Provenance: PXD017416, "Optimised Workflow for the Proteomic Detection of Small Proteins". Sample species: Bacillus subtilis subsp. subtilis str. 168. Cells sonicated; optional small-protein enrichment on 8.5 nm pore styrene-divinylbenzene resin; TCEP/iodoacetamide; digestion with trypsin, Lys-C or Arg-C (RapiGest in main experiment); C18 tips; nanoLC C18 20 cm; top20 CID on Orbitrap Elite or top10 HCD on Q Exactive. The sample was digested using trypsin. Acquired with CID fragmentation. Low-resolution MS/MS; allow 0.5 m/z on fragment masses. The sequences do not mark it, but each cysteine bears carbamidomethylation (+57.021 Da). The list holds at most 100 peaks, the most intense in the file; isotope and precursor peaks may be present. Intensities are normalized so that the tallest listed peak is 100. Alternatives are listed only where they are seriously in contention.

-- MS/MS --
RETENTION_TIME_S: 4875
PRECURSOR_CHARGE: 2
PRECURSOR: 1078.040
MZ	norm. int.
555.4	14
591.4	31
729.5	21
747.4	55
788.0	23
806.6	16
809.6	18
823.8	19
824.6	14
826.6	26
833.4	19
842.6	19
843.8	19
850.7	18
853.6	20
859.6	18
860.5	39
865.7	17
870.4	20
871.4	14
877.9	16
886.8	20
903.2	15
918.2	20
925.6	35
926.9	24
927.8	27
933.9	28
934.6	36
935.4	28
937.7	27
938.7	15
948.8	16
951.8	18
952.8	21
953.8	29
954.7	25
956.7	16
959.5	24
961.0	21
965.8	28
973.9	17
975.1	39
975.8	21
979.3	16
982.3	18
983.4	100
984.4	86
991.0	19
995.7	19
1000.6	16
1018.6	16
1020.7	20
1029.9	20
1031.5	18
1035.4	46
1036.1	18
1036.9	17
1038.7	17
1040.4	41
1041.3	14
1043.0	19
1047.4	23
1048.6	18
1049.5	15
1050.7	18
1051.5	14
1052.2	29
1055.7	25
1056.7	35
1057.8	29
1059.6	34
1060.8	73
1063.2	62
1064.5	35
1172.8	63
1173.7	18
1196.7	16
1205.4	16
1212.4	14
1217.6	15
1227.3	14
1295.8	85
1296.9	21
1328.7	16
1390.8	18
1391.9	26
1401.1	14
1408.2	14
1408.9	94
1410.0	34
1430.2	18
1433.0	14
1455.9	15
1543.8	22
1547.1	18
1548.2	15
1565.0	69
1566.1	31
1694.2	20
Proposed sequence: TYELTDFIVNVLGVEDVGAT (90%)
Calculated mass: 2154.0732 Da; Explained intensity: 27%; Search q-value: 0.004; Protein's organism: Bacillus subtilis
Ions assigned:
591.4	y6
729.5	y8-H2O
747.4	y8
842.6	a7 or y9-H2O
860.5	y9
870.4	b7
871.4	b7 isotope
959.5	y10
1055.7	y11-H2O
1172.8	y12
1173.7	y12 isotope
1196.7	b10
1295.8	b11
1296.9	b11 isotope
1390.8	b12-H2O
1408.9	b12
1410.0	b12 isotope
1433.0	y14
1565.0	b14
1566.1	b14 isotope